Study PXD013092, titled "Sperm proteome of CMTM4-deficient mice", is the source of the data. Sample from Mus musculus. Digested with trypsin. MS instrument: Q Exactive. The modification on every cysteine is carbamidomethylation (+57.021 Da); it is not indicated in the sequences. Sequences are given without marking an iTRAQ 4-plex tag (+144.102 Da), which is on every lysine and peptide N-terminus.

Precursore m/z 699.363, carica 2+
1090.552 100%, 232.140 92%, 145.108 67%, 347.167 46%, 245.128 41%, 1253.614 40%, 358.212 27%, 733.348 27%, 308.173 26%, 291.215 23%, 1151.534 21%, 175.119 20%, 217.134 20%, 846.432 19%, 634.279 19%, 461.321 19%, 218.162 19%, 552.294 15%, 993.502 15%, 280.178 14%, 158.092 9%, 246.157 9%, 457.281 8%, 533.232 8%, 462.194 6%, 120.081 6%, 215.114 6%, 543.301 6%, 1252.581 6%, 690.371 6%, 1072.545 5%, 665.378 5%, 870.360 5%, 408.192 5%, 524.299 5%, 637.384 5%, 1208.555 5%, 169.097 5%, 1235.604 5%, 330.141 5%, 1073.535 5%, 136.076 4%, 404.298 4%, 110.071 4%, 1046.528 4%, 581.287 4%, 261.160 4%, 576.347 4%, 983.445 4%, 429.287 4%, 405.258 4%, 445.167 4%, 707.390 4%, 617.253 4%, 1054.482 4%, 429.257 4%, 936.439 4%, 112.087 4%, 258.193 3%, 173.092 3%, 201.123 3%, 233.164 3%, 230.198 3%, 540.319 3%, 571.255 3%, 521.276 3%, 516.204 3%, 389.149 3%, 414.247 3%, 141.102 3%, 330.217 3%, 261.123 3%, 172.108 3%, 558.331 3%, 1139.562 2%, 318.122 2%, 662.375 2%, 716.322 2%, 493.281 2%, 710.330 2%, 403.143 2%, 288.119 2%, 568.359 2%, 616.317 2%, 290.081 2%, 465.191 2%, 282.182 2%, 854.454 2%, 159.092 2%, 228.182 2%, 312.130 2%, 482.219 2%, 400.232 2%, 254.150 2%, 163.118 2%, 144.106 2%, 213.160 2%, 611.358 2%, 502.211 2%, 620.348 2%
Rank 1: YPFIVTADDGR, high, 99%
Elemental formula: C61[13C]3H96N15[15N]O19
Calculated monoisotopic mass: 1396.7109 Da
Cleavages seen: 10 of 10
Neutral mass: 1396.711 Da
Stretches of unproven order: none
Assigned peaks:
imm R-NH3 112.087
imm F 120.081
imm Y 136.076
whole tag 145.108
y1-NH3 158.092
int. TA 173.092
y1 175.119
int. VT 201.123
int. IV 213.160
y2-NH3 215.114
int. PF-CO 217.134
y2 232.140
int. FI-CO 233.164
int. PF 245.128
int. FI 261.160
a1 280.178
int. TAD 288.119
b1 308.173
y3-NH3 330.141
y3 347.167
int. PFI 358.212
int. TADD 403.143
y4-NH3 445.167
int. PFIV 457.281
y4 462.194
y5-NH3 516.204
a3 524.299
y5 533.232
b3 552.294
int. PFIVT 558.331
y6-NH3 617.253
y6 634.279
a4 637.384
b4 665.378
y7-NH3 716.322
y7 733.348
y8 846.432
y9 993.502
y10-H2O 1072.545
y10-NH3 1073.535
y10 1090.552